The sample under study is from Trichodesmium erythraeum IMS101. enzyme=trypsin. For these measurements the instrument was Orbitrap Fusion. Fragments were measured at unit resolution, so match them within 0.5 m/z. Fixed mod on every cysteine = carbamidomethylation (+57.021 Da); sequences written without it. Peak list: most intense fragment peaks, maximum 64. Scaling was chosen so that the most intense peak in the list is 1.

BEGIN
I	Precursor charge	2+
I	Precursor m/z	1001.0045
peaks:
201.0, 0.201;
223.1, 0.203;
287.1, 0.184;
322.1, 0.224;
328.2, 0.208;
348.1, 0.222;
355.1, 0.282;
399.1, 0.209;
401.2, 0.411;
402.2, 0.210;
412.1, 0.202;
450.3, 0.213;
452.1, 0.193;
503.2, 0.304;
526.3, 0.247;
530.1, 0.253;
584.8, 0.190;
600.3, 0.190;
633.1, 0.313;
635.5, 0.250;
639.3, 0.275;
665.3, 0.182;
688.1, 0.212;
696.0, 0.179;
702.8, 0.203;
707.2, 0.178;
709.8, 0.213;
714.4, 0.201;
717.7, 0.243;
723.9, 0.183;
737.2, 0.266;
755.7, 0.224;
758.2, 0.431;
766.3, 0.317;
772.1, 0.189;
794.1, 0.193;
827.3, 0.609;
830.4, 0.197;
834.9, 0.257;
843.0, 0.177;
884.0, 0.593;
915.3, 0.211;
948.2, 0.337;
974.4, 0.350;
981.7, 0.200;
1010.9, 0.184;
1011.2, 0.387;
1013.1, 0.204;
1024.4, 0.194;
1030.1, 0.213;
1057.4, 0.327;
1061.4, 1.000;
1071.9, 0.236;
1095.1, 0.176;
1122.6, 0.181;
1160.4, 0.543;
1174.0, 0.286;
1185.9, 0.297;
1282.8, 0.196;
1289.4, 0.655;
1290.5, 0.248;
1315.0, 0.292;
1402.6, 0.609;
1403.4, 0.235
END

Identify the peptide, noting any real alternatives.
* GIDLSLIEVSSEVEEPER [99%]

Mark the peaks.
y2-NH3 287.1
b4 399.1
y3 401.2
y4 530.1
y6 or y13++ 758.2
y8 974.4
y9 1061.4
y10 1160.4
y11 1289.4
y11 13C 1290.5
y12 1402.6
y12 13C 1403.4

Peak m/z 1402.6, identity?
Peak at m/z 1402.6, assigned y12: the last 12 residues (IEVSSEVEEPER), charge 1+.

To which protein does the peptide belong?
GUN4-like (Tery_3350, Q10Z72), residues 671 to 688.

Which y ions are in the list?
y3, y4, y8, y9, y10, y11 and y12.

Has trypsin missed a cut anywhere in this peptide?
The peptide contains none.